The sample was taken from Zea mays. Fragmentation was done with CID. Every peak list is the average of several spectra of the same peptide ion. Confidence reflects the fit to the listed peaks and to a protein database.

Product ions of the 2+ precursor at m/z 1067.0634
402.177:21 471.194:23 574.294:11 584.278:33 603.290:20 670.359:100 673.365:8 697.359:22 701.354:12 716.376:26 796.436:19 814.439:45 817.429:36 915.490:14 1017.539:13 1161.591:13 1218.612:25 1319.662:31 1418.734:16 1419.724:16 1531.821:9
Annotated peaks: 670.359 [y6], 817.429 [y7], 1017.539 [y9], 1161.591 [y11], 1218.612 [y12], 1319.662 [y13], 1418.734 [y14], 1531.821 [y15], 402.177 [b3], 814.439 [b7], 915.490 [b8], 701.354 [y14-17(2+)], 471.194 [b4-18], 584.278 [b5-18], 697.359 [b6-18], 796.436 [b7-18], 1419.724 [y14 iso1]
Suggested sequence: LC[Carbamidomethyl]QSILVTGGSSLFPGMIPR
Certainty: 90%
Formula: C94H157N25O27S2
Calculated monoisotopic mass: 2132.1122 Da
Share of listed intensity explained: 87%
Cleavages seen: 9 of 19
Order not fixed by the main ion series: L1-Q3, S4-I5, G10-S11, S12-L13, P15-R20